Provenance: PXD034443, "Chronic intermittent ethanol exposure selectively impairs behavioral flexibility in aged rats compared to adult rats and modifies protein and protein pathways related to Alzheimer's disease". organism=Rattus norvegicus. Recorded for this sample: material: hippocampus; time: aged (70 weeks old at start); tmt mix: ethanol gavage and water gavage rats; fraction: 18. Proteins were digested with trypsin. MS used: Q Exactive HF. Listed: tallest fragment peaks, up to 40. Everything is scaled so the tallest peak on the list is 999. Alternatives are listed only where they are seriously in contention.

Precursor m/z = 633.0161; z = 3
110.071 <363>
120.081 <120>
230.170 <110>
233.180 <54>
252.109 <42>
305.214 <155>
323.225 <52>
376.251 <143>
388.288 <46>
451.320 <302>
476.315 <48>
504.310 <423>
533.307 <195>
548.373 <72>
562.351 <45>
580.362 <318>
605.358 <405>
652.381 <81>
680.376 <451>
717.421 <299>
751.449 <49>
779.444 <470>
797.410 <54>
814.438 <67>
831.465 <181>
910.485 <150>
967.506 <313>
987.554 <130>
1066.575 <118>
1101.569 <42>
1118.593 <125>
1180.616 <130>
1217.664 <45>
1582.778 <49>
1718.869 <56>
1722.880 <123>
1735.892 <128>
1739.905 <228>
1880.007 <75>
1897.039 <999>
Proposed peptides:
#1 [TMTpro]-PMFVMGVNHEK[TMTpro] 99%
PTMs: a TMTpro tag on the N-terminus and a TMTpro tag on K11
Error: +0.9 ppm
Backbone bonds with an ion: 9 of 10
Termini: one end was not made by the enzyme
Order taken from the database: P1-M2
Identified fragments:
110.071 <363> [immonium H]
120.081 <120> [immonium F]
230.170 <110> [unknown]
233.180 <54> [unknown]
252.109 <42> [NH internal]
305.214 <155> [intact tag]
323.225 <52> [unknown]
376.251 <143> [unknown]
388.288 <46> [unknown]
451.320 <302> [y1]
476.315 <48> [unknown]
504.310 <423> [unknown]
533.307 <195> [b2]
548.373 <72> [unknown]
562.351 <45> [y2-18]
580.362 <318> [y2]
605.358 <405> [unknown]
652.381 <81> [a3]
680.376 <451> [b3]
717.421 <299> [y3]
751.449 <49> [a4]
779.444 <470> [b4]
797.410 <54> [unknown]
814.438 <67> [y4-17]
831.465 <181> [y4]
910.485 <150> [b5]
967.506 <313> [b6]
987.554 <130> [y6]
1066.575 <118> [b7]
1101.569 <42> [y7-17]
1118.593 <125> [y7]
1180.616 <130> [b8]
1217.664 <45> [y8]
1582.778 <49> [unknown]
1718.869 <56> [unknown]
1722.880 <123> [unknown]
1735.892 <128> [unknown]
1739.905 <228> [unknown]
1880.007 <75> [unknown]
1897.039 <999> [prec]